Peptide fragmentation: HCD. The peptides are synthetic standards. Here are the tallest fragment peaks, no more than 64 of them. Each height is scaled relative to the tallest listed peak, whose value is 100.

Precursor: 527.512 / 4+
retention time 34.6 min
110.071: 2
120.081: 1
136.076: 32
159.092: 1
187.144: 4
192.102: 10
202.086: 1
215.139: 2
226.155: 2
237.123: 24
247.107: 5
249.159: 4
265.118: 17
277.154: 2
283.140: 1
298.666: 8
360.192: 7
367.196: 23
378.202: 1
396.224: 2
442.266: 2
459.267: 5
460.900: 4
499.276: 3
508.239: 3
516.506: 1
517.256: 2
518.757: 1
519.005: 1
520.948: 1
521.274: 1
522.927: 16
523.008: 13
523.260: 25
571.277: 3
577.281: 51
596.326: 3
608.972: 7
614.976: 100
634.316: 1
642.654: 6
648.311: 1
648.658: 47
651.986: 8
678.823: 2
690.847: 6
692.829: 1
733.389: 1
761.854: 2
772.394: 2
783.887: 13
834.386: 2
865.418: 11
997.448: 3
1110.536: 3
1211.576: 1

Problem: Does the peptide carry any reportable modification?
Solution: No, none to report.

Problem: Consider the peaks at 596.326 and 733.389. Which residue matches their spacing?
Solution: With a residue mass of 137.059, histidine (H) matches the gap of 137.063.

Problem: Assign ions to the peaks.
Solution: 110.071 is imm H, 120.081 is imm F, 136.076 is imm Y, 159.092 is imm W, 187.144 is int. TI-CO, 215.139 is int. TI, 237.123 is a2, 247.107 is b2-H2O, 249.159 is int. IY-CO, 265.118 is b2, 277.154 is int. IY, 298.666 is y5++, 367.196 is y6++, 378.202 is b3, 459.267 is y4, 460.900 is y12+++, 522.927 is y13+++, 523.008 is parent-H2O++++, 523.260 is parent-NH3++++, 571.277 is b9-NH3++, 577.281 is y14+++, 596.326 is y5, 614.976 is y15+++, 648.658 is y16+++, 678.823 is b11-H2O++, 690.847 is y12++, 733.389 is y6, 783.887 is y13++, 865.418 is y14++

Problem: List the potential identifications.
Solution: YTIYWGFRATDHHVQGR
Confidence: very high, 99%

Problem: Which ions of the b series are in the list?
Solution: b2 and b3.

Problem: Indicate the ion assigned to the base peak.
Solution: Assignment for m/z 614.976: y15+++, i.e. the last 15 residues (IYWGFRATDHHVQGR), charge 3+.